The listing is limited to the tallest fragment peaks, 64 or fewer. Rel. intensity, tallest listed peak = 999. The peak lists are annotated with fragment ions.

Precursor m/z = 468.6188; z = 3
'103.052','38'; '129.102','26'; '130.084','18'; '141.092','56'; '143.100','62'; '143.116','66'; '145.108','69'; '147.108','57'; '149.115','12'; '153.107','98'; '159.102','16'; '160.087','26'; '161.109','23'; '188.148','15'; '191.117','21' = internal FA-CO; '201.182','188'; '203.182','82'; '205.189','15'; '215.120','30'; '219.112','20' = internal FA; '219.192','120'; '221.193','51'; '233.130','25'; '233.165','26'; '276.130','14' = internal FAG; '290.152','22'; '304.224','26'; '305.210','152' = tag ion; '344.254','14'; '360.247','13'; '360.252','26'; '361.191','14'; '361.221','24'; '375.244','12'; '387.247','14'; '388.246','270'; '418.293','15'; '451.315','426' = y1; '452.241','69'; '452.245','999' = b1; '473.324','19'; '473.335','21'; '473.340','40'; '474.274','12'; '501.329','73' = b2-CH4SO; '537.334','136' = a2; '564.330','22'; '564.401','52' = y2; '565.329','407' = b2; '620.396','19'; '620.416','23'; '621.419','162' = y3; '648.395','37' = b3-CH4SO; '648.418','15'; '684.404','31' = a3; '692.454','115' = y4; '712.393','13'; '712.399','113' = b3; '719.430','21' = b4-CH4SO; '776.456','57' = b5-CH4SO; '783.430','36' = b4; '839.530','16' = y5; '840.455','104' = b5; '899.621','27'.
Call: [+304.2054]-M[+15.9949]IFAGIK[+304.2054]
Posterior probability: 99%
Modifications: an iTRAQ 8-plex tag on the N-terminus, oxidation on M1 and an iTRAQ 8-plex tag on K7
Molecular formula: C51[13C]14H110N14[15N]2O15S
Calculated mass: 1402.8468 Da
Mass error: -8.7 ppm
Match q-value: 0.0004
Order not shown by the fragments: none

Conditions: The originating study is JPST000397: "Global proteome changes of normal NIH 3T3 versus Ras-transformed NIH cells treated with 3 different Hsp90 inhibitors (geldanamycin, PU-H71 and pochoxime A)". Sample: Mus musculus. The enzyme used for digestion was trypsin. Instrument: TripleTOF 5600.